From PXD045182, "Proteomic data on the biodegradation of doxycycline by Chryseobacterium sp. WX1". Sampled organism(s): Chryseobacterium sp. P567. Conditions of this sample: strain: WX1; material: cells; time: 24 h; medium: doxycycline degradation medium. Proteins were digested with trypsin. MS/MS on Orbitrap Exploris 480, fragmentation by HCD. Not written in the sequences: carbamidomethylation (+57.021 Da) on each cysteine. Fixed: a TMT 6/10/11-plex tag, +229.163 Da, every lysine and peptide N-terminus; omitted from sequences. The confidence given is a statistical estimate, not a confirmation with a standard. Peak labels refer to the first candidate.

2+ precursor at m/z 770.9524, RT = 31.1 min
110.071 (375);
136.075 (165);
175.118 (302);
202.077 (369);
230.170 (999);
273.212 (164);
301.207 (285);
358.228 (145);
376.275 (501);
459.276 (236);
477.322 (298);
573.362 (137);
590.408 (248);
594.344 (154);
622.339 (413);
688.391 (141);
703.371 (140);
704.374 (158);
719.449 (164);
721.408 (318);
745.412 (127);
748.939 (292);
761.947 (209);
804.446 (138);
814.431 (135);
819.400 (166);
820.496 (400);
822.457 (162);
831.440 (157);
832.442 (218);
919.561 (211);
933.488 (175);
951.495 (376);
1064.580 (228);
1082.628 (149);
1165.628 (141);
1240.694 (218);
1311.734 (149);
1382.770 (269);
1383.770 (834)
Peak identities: 230.170 is intact tag | 376.275 is y_1 | 622.339 is b_4 | 820.496 is y_5 | 951.495 is b_7 | 721.408 is b_5 | 477.322 is y_2 | 301.207 is b_1 | 590.408 is y_3 | 459.276 is b_3 | 1064.580 is b_8 | 1240.694 is y_9 | 919.561 is y_6 | 761.947 is precursor-18^2+ | 933.488 is b_7-18 | 136.075 is imm Y | 273.212 is a_1 | 719.449 is y_4 | 822.457 is b_6 | 594.344 is a_4 | 1082.628 is y_7 | 358.228 is b_2 | 1165.628 is b_9 | 804.446 is b_6-18
First choice: AGTYVTELTK
Estimated confidence: 99%
Chemical formula: C64[13C]8H119N13[15N]2O21
Calculated monoisotopic mass: 1539.8914 Da
Mass error: -0.8 ppm
Intensity explained: 62%
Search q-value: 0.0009
Cleavage: one end was not made by the enzyme
Residues the ladder does not order: none